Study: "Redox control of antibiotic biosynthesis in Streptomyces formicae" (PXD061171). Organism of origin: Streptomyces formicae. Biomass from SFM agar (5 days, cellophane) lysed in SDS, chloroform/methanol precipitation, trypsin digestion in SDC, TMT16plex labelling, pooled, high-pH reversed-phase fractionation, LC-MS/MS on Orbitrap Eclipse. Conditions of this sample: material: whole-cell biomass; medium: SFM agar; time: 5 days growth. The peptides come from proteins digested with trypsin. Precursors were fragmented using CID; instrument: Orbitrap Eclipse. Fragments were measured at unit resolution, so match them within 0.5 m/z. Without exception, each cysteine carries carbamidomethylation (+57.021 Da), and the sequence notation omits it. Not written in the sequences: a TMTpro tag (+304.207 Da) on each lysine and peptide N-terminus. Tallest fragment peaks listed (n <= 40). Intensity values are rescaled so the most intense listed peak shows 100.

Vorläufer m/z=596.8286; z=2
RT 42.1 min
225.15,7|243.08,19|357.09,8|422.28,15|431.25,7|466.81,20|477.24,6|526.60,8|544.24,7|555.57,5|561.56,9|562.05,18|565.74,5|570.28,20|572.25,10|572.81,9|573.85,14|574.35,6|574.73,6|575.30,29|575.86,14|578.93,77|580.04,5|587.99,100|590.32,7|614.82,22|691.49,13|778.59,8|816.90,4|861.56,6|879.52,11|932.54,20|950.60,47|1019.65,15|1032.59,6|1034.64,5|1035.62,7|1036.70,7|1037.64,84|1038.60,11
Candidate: TALTSTASH (firm)
Modifications: only the fixed ones
Formula: C44[13C]7H86N12[15N]2O18
Mass error: +0.5 ppm
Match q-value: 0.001
Protein: Outer membrane stress sensor protease DegS (KY5_2774, A0A291Q840)
Species: Streptomyces formicae
Precursor neutral mass: 1191.643 Da
Order taken from the database: T1-A2
Interpreted peaks: 243.08 y2; 477.24 b2; 590.32 b3; 691.49 b4; 778.59 b5; 879.52 b6; 950.60 b7; 1037.64 b8; 225.15 y2-H2O; 861.56 b6-H2O; 932.54 b7-H2O; 1019.65 b8-H2O; 587.99 p-H2O^2; 1038.60 b8 iso1